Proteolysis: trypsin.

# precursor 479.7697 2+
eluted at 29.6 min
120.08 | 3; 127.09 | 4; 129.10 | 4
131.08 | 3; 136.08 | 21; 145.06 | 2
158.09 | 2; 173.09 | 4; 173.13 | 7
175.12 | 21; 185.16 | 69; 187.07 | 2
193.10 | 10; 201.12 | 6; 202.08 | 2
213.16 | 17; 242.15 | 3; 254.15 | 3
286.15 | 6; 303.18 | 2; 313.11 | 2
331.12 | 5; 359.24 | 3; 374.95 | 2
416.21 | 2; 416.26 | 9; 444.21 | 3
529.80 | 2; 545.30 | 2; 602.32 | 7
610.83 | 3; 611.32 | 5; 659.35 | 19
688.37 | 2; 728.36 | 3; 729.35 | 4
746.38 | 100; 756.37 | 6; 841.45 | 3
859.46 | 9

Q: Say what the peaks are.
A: 175.12: y_1; 303.18: y_2; 416.26: y_3; 545.30: y_4; 602.32: y_5; 659.35: y_6; 746.38: y_7; 859.46: y_8; 213.16: b_2; 158.09: y_1-NH3; 286.15: y_2-NH3; 728.36: y_7-H2O; 729.35: y_7-NH3; 841.45: y_8-H2O; 185.16: a_2; 145.06: int SG; 173.13: int LS-CO; 187.07: int GE; 201.12: int LS; 202.08: int SGG; 242.15: int LQ; 331.12: int SGGE

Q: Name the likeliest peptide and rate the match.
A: VLSGGELQR (high)

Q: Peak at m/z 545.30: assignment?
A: m/z 545.30 is assigned as y_4, that is, the last 4 residues (ELQR), charge 1+.

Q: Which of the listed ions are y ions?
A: y1, y2, y3, y4, y5, y6, y7 and y8.